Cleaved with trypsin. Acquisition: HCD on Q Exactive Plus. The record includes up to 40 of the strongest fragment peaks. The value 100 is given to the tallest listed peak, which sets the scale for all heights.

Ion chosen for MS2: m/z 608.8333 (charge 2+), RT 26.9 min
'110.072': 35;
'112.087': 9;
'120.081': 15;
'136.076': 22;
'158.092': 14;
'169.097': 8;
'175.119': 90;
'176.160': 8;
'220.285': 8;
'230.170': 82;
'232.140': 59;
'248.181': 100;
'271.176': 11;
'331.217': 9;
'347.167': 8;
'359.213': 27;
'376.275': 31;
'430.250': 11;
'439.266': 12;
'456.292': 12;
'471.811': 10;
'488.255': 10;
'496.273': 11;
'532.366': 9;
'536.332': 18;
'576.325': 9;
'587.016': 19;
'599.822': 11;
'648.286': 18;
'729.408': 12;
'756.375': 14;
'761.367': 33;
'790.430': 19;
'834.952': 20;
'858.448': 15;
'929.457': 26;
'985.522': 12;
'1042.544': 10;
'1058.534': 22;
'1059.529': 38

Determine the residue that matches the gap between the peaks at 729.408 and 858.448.
Observed 129.040, residue mass 129.043, matched to glutamate (E).

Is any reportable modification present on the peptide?
Yes, it is modified: a TMT 6/10/11-plex tag on the N-terminus and carbamidomethylation on C3.

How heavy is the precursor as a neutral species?
The neutral mass is 1215.652 Da, from (m/z − 1.00728) × 2.

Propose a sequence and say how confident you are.
(+229.16)-EEC(+57.02)LPAIR
Estimated confidence: 0.99

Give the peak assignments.
imm R-NH3	112.087
y1-NH3	158.092
y1	175.119
tag ion	230.170
y2-NH3	271.176
a1	331.217
b1	359.213
y4-NH3	439.266
y4	456.292
b2	488.255
precursor-H2O(2+)	599.822
b3	648.286
y6	729.408
b4	761.367
y7	858.448
b6	929.457
b7	1042.544

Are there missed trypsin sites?
None were missed.

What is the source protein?
Bacteriophage CI repressor (E8L03_17960, A0ABX6NJC8), residues 235 to 242; it is shared, with other genes numbering 1.

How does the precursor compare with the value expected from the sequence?
We calculate m/z 608.8315, so the error is +3.0 ppm.

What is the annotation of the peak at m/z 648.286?
m/z 648.286: b3, the first 3 residues (EEC), charge 1+.